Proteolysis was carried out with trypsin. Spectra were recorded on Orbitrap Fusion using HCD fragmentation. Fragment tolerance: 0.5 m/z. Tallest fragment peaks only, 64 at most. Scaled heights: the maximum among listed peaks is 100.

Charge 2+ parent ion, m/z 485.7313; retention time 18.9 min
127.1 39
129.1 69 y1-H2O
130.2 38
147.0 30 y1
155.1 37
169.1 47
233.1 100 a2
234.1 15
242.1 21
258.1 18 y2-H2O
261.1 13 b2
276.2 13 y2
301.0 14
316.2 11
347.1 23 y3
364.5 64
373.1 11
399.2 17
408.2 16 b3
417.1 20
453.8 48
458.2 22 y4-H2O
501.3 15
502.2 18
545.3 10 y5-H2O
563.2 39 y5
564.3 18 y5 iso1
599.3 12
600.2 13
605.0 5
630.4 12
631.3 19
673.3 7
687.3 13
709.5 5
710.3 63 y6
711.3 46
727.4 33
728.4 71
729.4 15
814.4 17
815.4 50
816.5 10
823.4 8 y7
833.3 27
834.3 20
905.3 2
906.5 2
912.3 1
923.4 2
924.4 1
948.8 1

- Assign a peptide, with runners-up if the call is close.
  M[+15.9949]IFSEAEK, firm

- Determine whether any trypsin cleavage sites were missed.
  None were missed.